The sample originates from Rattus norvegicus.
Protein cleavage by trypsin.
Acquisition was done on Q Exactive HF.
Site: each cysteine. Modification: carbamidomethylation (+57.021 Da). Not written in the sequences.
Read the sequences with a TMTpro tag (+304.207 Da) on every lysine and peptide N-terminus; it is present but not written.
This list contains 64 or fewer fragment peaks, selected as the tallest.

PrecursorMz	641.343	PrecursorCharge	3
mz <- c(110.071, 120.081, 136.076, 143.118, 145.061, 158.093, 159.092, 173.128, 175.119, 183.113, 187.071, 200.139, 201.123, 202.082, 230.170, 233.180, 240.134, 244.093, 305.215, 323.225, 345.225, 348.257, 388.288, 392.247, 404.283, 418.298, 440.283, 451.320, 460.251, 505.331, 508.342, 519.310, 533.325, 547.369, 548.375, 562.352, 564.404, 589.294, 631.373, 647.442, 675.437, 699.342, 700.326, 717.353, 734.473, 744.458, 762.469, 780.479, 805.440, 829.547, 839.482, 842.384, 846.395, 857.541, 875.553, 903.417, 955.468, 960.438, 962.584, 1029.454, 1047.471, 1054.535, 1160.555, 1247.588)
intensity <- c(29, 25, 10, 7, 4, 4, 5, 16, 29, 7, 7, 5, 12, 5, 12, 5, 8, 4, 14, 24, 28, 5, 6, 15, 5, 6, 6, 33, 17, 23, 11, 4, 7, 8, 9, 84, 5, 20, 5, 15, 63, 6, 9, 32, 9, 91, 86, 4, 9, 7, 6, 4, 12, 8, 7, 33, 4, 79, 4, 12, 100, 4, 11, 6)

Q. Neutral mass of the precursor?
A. 1921.007 Da. Working: subtract the proton mass 1.00728 from the m/z, then multiply by 3.

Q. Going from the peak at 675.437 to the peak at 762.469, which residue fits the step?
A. Gap of 87.032 observed, consistent with residue mass 87.032 for serine (S).

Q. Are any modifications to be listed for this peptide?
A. Negative.

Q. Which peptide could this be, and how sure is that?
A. SLGLSLSGGEQEDAVR (0.99)

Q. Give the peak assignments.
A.
internal-SG: 145.061
y1-NH3+: 158.093
internal-LS-CO: 173.128
y1+: 175.119
internal-LS-H2O: 183.113
internal-GE: 187.071
internal-LS: 201.123
internal-SGG: 202.082
internal-GGE: 244.093
cleaved tag: 305.215
y3+: 345.225
b1+: 392.247
y4+: 460.251
b2+: 505.331
b3+: 562.352
y5+: 589.294
a4+: 647.442
b4+: 675.437
y6-H2O+: 699.342
y6-NH3+: 700.326
y6+: 717.353
a5+: 734.473
b5-H2O+: 744.458
b5+: 762.469
y7+: 846.395
b6-H2O+: 857.541
b6+: 875.553
y8+: 903.417
y9+: 960.438
b7+: 962.584
y10-H2O+: 1029.454
y10+: 1047.471
y11+: 1160.555
y12+: 1247.588